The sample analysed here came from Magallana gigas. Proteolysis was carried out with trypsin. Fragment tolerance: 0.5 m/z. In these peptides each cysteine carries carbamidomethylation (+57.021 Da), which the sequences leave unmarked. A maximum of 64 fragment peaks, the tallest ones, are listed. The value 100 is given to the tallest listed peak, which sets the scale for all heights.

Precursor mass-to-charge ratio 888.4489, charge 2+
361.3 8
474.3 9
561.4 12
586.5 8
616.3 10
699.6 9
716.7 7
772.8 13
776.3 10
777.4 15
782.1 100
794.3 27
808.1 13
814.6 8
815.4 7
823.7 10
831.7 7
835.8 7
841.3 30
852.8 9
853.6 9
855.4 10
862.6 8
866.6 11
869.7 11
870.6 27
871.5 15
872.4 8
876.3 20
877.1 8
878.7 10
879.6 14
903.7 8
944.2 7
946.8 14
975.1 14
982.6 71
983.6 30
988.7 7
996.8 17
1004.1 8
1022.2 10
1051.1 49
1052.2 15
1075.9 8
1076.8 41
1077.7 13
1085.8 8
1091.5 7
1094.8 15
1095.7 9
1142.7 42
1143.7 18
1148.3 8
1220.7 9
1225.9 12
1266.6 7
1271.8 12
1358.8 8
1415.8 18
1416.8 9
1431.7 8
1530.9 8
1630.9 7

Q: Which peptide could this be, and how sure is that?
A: NVFGSECPADLQIVVK 99%

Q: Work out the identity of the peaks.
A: [(361.3, "b3"), (586.5, "y5"), (616.3, "b6-18"), (699.6, "y6"), (776.3, "b7-18"), (777.4, "b7-17"), (782.1, "y14^2+"), (794.3, "b7"), (814.6, "y7"), (831.7, "y15^2+"), (879.6, "parent-18^2+"), (982.6, "y9"), (983.6, "y9 iso1"), (1142.7, "y10"), (1143.7, "y10 iso1"), (1271.8, "y11"), (1358.8, "y12"), (1415.8, "y13"), (1416.8, "y13 iso1"), (1431.7, "b13"), (1530.9, "b14")]

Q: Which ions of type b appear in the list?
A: b3, b7, b13 and b14.

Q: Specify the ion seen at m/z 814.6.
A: Ion y7 is the peak at m/z 814.6: the last 7 residues (DLQIVVK), charge 1+.

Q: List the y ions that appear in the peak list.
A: y5, y6, y7, y9, y10, y11, y12, y13, y14 and y15.

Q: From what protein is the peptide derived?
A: Steroid 17-alpha-hydroxylase/17,20 lyase (A0A8W8NME3), residues 482 to 497; the same sequence is also encoded elsewhere (other genes: 2).